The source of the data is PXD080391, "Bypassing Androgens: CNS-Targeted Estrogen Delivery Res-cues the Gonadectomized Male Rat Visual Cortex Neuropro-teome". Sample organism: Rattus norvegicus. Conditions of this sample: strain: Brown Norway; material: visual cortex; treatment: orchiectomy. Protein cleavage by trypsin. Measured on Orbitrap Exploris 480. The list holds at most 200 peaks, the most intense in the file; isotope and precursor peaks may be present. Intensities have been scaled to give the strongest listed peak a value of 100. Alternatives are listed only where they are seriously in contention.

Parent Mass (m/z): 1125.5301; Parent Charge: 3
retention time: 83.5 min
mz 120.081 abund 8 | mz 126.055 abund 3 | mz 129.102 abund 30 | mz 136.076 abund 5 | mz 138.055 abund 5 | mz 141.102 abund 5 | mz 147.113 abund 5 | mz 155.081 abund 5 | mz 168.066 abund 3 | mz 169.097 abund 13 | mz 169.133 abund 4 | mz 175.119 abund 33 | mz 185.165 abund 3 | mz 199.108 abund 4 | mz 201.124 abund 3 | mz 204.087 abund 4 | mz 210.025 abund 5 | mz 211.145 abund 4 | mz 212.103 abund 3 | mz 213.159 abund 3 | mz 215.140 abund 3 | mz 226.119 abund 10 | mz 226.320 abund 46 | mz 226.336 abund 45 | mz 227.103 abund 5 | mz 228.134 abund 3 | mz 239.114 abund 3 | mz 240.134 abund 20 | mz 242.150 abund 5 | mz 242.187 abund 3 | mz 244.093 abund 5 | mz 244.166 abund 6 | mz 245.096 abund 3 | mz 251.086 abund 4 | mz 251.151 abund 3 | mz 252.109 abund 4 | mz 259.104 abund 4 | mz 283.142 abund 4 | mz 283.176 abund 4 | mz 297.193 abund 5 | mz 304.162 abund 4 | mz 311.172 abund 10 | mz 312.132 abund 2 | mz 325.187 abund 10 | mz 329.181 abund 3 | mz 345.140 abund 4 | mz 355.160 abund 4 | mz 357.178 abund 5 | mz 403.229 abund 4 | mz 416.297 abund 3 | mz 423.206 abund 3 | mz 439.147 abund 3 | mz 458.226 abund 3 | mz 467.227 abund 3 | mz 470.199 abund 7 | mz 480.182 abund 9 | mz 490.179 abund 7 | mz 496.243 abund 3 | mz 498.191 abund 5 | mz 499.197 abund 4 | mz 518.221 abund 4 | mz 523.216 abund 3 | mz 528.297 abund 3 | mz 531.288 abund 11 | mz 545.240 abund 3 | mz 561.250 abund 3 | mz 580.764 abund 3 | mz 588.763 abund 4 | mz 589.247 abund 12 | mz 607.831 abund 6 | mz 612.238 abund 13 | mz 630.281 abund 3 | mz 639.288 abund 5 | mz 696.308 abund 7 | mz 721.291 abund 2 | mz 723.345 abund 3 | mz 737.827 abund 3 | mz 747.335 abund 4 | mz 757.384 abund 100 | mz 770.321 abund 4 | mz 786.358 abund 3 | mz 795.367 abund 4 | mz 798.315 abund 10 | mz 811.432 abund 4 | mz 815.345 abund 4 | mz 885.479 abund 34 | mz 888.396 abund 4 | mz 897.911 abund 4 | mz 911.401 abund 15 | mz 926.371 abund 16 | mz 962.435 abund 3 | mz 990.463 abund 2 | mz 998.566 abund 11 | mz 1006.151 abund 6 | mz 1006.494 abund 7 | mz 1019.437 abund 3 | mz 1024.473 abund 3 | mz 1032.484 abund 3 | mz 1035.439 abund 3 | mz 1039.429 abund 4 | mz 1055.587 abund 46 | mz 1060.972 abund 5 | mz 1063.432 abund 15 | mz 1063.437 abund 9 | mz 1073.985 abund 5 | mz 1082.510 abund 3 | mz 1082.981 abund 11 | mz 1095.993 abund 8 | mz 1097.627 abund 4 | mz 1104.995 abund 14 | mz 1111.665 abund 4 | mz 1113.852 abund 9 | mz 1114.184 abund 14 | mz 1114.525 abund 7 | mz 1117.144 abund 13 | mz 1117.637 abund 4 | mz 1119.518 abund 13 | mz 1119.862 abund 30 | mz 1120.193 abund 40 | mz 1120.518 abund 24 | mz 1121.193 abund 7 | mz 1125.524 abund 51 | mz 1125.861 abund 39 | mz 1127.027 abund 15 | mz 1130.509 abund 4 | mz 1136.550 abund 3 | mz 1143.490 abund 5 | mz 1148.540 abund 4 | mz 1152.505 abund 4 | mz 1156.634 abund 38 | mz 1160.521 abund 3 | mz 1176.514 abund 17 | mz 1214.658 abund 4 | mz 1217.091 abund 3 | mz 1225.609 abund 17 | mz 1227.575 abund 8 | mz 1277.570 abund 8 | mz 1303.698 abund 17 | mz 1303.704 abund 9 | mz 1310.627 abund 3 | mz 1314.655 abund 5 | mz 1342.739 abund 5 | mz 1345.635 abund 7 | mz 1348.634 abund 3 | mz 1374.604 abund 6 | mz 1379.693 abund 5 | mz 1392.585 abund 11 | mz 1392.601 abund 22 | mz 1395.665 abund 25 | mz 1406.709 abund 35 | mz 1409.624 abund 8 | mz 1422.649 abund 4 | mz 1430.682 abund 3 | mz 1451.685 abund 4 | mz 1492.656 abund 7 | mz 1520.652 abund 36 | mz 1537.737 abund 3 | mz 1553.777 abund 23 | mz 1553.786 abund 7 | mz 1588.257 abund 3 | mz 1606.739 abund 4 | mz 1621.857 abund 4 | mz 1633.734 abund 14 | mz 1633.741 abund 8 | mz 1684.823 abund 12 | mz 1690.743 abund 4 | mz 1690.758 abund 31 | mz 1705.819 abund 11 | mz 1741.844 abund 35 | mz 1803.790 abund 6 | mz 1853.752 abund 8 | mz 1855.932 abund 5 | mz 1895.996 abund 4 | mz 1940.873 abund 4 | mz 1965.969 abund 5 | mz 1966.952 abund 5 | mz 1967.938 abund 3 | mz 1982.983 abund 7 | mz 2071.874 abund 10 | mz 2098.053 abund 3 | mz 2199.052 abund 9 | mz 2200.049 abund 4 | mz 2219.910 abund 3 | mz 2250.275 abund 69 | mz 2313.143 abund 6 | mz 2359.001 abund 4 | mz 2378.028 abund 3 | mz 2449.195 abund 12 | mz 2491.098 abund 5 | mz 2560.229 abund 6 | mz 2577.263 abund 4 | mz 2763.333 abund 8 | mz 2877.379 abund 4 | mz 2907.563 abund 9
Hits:
1. EGSSHNWQHITDQIGMFCFTGLKPEQVER	confident, 99%
Chemical formula: C147H220N42O46S2; Mass error: +2.3 ppm; Intensity explained: 54%; Cleavages seen: 24 of 28; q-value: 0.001; Organism: Rattus norvegicus; Neutral mass: 3373.568 Da
Fragment ions: 120.081 [imm(F)], 175.119 [y1], 199.108 [int PE-CO], 215.140 [int IT], 227.103 [int PE], 228.134 [int QV], 242.150 [int QI], 242.187 [int LK], 244.093 [int DQ], 251.086 [int FC], 251.151 [int HI], 252.109 [int HN], 304.162 [y2], 312.132 [int SSH], 345.140 [int TDQ], 355.160 [int PEQ], 357.178 [int DQI], 403.229 [y3], 439.147 [int GMFC], 458.226 [int ITDQ], 467.227 [int HITD], 470.199 [a5], 480.182 [b5-H2O], 498.191 [b5], 499.197 [int FCFT], 523.216 [b9-H2O++], 528.297 [y9++], 531.288 [y4], 588.763 [b10++], 612.238 [b6], 630.281 [b11-H2O++], 639.288 [b11++], 757.384 [y6], 770.321 [a7], 798.315 [b7], 885.479 [y7], 911.401 [b16++], 926.371 [b8], 998.566 [y8], 1035.439 [a9], 1055.587 [y9], 1063.432 [b9], 1082.510 [y28+++], 1119.518 [p-H2O+++], 1119.862 [p-NH3+++], 1120.193 [p-NH3+++ isotope], 1120.518 [p-NH3+++ 2nd isotope], 1125.524 [p+++], 1125.861 [p+++ isotope], 1156.634 [y10], 1176.514 [b10], 1277.570 [b11], 1303.698 [y11], 1392.585 [b12], 1406.709 [y12], 1422.649 [b25++], 1430.682 [y24-NH3++], 1492.656 [a13], 1520.652 [b13], 1553.777 [y13], 1633.734 [b14], 1684.823 [y14], 1690.758 [b15], 1741.844 [y15], 1803.790 [b16-H2O], 1965.969 [y17-NH3], 1982.983 [y17], 2071.874 [b18], 2199.052 [y19], 2200.049 [y19 isotope], 2359.001 [b21-H2O], 2449.195 [y21], 2560.229 [y22-NH3], 2577.263 [y22], 2763.333 [y23], 2877.379 [y24]